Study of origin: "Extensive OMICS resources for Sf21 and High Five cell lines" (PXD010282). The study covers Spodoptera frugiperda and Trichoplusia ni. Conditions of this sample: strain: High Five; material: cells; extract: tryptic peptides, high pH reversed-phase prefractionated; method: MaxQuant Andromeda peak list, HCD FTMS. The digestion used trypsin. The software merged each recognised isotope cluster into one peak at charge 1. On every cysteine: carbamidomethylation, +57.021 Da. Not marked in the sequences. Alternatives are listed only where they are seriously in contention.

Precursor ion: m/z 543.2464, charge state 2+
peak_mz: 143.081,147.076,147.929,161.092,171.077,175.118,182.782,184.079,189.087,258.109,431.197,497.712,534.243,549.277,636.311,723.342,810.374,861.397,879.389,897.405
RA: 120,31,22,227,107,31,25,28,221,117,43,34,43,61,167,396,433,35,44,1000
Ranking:
#1 STSSSSTSWR (confidence 99%)
Elemental formula: C43H68N14O19 | Calculated monoisotopic mass: 1084.4785 Da | Error: -0.2 ppm | Share of listed intensity explained: 89% | Backbone bonds with an ion: 6 of 9 | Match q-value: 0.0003 | Precursor neutral mass: 1084.478 Da | Residues the ladder does not order: S1-T2, T7-W9
Fragment assignments: 897.405 -> y8, 810.374 -> y7, 723.342 -> y6, 161.092 -> a2, 189.087 -> b2, 636.311 -> y5, 258.109 -> b3-H2O, 171.077 -> b2-H2O, 549.277 -> y4, 879.389 -> y8-H2O, 534.243 -> parent-H2O 2+, 175.118 -> y1